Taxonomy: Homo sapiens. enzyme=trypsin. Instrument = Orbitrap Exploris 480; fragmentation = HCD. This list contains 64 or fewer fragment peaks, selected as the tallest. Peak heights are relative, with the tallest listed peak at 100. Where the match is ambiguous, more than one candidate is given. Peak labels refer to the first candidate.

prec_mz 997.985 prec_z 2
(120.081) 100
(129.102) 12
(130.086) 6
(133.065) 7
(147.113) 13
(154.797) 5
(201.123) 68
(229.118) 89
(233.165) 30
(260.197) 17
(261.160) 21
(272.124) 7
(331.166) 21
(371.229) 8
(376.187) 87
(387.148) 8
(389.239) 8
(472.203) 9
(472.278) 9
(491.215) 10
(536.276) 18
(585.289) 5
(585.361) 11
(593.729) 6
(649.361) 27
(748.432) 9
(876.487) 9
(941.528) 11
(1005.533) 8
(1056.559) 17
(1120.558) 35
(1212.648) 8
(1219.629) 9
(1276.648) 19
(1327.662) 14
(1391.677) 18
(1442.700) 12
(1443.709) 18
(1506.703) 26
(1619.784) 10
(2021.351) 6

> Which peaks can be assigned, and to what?
147.113 → y1 +K
260.197 → y2 +L
389.239 → y3 +E
536.276 → y4 +M(ox)
649.361 → y5 +L
748.432 → y6 +V
876.487 → y7 +Q
1005.533 → y8 +E
1120.558 → y9 +D
1219.629 → y10 +V
1276.648 → y11 +G
1391.677 → y12 +D
1506.703 → y13 +D
1619.784 → y14 +L
229.118 → b2 +DI
376.187 → b3 +F
129.102 → y1-H2O
130.086 → y1-NH3
371.229 → y3-H2O
472.278 → y4-CH4SO
585.361 → y5-CH4SO
941.528 → y8-CH4SO
1056.559 → y9-CH4SO
1212.648 → y11-CH4SO
1442.700 → y13-CH4SO
201.123 → a2
233.165 → internal IF-CO
261.160 → internal IF
272.124 → internal DGV
472.203 → internal VDEQ
491.215 → internal FLDD
120.081 → immonium F
1443.709 → y13-CH4SO 13C

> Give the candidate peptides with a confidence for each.
DIFLDDGVDEQVLM(ox)ELK
Estimated probability: 0.99

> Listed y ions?
y1, y2, y3, y4, y5, y6, y7, y8, y9, y10, y11, y12, y13 and y14.

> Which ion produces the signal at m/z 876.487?
The signal at m/z 876.487 corresponds to y7, namely the last 7 residues (QVLMELK), charge 1+.